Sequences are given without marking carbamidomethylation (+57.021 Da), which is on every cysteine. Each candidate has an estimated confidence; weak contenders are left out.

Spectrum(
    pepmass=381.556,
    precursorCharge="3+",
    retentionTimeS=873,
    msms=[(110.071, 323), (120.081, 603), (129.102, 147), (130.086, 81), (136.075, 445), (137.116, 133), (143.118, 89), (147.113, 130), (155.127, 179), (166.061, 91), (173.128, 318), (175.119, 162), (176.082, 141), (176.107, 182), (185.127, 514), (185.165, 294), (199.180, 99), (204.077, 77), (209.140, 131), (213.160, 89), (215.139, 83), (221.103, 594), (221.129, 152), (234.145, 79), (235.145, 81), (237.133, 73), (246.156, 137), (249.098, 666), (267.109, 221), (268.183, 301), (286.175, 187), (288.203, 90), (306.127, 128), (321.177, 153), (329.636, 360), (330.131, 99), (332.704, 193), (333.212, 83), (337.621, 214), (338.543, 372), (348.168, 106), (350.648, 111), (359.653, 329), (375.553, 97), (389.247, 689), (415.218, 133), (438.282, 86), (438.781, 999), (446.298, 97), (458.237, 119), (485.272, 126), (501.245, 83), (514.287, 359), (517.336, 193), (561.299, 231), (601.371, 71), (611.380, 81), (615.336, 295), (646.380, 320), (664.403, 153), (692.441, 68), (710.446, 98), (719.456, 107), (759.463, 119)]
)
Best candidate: EHVIEALR[+10.0083]R[+10.0083]
Probability correct: 0.99
Modifications: a heavy SILAC label on R8 and a heavy SILAC label on R9; Explained intensity: 34%; Cleavages seen: 6 of 8; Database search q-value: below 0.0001; Precursor neutral mass: 1141.646 Da
Peaks accounted for: y_7++ = 438.781 | y_6++ = 389.247 | b_2-H2O = 249.098 | y_1 = 185.127 | y_8+++ = 338.543 | imm H = 110.071 | y_4++ = 268.183 | b_2 = 267.109 | y_5++ = 332.704 | y_5 = 664.403 | b_3-H2O = 348.168 | parent-H2O+++ = 375.553

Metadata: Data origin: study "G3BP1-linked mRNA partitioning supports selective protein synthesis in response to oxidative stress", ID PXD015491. Organism(s): Homo sapiens. The sample: strain: PC-3; material: cells; extract: streptavidin pull-down of APEX-biotinylated proteins; silac mix: light empty-vector APEX control and heavy APEX-G3BP1. The sample was digested using trypsin. The spectra come from Orbitrap Fusion Lumos, and fragmentation was by HCD.